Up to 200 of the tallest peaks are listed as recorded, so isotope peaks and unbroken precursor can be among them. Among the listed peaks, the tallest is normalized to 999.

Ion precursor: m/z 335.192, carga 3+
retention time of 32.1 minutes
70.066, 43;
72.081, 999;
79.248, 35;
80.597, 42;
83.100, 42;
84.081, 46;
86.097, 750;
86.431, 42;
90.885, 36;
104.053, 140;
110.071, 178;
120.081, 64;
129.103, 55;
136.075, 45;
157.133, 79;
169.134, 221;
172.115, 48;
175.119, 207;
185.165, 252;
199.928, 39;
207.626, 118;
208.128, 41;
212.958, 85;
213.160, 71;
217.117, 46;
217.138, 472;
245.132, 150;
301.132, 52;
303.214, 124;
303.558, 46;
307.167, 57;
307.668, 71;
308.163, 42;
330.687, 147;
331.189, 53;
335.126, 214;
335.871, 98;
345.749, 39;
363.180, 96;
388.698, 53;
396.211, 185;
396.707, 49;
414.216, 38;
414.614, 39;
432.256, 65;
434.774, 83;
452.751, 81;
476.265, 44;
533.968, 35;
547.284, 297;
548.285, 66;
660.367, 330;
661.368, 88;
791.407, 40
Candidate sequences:
* VLMLDEKR: almost certain, 99%
Modifications: none
Assigned peaks: 72.08 imm V, 86.10 imm L/I, 217.14 int. LM-CO, 660.37 y5, 547.28 y4, 185.17 a2, 175.12 y1, 396.21 y6²⁺, 245.13 int. LM, 330.69 y5²⁺, 104.05 imm M, 303.21 y2, 207.63 y3-H2O²⁺, 661.37 y5+i, 452.75 y7²⁺, 213.16 b2, 548.29 y4+i, 432.26 y3, 331.19 y5²⁺+i, 84.08 imm K-NH3, 208.13 y3-H2O²⁺+i, 791.41 y6

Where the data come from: The specimen is from Bos taurus. Conditions of this sample: strain: German Holstein; material: kidney cortex and medulla; medium: total mixed ration, 15% crude protein. Digestion enzyme: trypsin. The peptides were measured on Q Exactive HF.